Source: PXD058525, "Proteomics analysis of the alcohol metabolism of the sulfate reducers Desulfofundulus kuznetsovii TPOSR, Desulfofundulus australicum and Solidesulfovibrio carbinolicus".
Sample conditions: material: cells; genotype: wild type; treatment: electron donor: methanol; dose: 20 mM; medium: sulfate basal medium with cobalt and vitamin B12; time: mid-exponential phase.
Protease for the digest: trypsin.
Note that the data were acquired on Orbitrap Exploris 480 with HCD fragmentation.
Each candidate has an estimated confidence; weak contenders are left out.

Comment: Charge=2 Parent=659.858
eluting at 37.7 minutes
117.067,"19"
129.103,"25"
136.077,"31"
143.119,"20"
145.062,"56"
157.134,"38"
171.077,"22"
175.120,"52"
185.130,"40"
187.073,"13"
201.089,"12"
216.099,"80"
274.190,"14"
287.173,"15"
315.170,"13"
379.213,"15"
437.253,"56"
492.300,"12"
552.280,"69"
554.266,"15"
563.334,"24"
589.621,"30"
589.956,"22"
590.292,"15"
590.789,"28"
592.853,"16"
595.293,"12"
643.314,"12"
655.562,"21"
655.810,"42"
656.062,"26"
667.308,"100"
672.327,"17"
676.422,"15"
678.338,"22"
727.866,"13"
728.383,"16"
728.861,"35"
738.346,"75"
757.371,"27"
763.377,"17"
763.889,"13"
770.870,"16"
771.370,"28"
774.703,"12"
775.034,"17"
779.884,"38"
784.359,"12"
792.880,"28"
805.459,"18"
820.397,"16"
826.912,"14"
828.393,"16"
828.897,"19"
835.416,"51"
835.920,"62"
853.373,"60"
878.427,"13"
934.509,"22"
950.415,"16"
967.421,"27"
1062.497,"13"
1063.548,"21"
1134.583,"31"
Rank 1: ALAEEELALFGR
Probability: 99%
Mods: none | Monoisotopic mass: 1317.6929 Da | Explained intensity: 16% | Protein match: Signaling protein (C3Y92_18915, A0A4P6HPH6) | Order not fixed by the main ion series: A1-L2, F10-G11
Annotated peaks:
a2: 157.134
y1: 175.120
b2: 185.130
y3: 379.213
y4: 492.300
y5: 563.334
y6: 676.422
y7: 805.459
y8: 934.509
y9: 1063.548
y10: 1134.583